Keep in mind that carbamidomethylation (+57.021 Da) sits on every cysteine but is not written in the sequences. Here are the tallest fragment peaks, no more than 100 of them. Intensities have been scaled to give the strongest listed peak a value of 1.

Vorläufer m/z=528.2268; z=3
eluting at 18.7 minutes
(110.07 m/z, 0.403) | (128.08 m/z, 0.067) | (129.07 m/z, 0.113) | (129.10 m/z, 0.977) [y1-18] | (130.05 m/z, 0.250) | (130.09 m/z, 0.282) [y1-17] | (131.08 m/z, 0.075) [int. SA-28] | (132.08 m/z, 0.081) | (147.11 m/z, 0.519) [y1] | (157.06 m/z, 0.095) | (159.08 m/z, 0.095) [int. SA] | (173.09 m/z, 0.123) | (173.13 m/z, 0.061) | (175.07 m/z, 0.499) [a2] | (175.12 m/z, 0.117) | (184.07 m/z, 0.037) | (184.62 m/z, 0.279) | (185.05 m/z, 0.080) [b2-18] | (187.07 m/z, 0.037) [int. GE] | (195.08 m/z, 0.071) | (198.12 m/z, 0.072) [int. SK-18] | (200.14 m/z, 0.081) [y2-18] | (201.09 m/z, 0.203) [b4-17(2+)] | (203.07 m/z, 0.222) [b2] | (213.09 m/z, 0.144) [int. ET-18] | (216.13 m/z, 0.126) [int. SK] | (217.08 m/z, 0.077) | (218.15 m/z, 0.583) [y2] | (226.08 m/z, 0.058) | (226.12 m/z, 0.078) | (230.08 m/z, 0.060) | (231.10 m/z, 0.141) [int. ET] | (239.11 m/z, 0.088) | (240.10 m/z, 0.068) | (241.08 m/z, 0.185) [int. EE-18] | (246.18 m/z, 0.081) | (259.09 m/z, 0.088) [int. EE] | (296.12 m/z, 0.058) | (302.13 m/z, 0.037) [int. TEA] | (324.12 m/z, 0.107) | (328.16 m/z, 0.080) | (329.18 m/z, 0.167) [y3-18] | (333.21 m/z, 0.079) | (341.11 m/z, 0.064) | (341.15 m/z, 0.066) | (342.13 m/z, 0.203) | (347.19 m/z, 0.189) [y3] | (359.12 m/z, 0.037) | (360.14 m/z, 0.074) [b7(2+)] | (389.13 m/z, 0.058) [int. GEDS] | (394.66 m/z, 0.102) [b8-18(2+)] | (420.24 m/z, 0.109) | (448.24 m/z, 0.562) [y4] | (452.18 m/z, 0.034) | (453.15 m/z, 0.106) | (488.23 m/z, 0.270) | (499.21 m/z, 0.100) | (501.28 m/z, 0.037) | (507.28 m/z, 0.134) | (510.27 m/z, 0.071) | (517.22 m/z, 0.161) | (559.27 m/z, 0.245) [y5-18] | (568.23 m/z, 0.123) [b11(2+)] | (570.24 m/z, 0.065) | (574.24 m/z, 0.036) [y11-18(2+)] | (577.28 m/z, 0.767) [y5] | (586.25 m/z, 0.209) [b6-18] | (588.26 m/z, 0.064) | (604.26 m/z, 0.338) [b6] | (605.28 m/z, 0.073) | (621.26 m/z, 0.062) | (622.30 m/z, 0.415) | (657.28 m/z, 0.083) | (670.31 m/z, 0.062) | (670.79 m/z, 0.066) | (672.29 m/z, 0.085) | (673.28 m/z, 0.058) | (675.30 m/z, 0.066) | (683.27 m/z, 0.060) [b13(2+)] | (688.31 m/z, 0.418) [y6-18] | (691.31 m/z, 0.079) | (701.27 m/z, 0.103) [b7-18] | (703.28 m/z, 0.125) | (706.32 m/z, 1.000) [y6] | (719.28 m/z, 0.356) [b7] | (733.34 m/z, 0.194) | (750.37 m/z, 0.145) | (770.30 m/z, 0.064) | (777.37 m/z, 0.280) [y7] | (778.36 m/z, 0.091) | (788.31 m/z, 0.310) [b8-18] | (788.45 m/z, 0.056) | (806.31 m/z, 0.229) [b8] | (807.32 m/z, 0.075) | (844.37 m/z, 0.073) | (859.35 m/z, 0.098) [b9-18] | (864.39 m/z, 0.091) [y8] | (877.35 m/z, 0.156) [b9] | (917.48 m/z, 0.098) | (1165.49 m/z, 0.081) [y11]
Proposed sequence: DSSKGEDSAEETEAK
Certainty: 0.99
Modifications: none | Precursor error: -3.6 ppm | Cleavages seen: 11 of 14 | Protein: Interleukin enhancer-binding factor 3 (ILF3, Q12906) | Residues: 475-489 | Taxon: Homo sapiens | Precursor neutral mass: 1581.659 Da | Stretches of unproven order: D1-S2, S3-K4, G5-E6

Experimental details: Material from Homo sapiens was analysed. Experimental condition: material: high-grade serous ovarian tumour tissue; clinical group: high-grade serous ovarian cancer. The sample was digested using trypsin. Fragmentation type: HCD.